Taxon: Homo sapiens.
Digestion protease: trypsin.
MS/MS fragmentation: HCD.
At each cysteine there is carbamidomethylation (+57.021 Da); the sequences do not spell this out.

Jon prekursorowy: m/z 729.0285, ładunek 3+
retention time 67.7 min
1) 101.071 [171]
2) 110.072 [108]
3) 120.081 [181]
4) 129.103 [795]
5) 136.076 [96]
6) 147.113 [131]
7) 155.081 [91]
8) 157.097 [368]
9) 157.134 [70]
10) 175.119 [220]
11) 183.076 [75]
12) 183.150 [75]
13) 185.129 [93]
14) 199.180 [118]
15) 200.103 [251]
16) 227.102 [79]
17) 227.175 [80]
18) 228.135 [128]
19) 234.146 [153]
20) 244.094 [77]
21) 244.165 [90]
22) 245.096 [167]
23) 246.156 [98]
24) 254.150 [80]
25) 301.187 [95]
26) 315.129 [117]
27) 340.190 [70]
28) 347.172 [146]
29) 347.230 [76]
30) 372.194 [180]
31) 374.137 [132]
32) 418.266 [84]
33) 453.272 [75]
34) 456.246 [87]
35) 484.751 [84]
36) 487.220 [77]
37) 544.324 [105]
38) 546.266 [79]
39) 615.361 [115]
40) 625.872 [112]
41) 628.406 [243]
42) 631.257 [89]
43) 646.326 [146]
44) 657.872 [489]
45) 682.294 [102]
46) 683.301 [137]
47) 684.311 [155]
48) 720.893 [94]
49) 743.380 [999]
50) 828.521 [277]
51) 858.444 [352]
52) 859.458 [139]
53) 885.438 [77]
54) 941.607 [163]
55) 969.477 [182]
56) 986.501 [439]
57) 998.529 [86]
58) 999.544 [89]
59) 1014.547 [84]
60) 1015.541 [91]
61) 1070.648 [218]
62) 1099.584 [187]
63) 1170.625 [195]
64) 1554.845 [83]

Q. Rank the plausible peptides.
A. (carb)-IADQCPSSLAIQENANALAR
Probability correct: 0.99

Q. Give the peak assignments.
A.
y1	175.119
y2	246.156
y5	544.324
y6	615.361
y8	858.444
y9	986.501
y10	1099.584
y11	1170.625
b1	157.097
b2	228.135
b5	631.257
y9-NH3	969.477
y9-H2O++	484.751
a1	129.103
int. ADQ	315.129
int. PSSLA	456.246
immonium Q	101.071

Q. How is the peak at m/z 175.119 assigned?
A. For m/z 175.119, the assignment is y1: the last residue (R), charge 1+.

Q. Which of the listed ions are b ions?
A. b1, b2 and b5.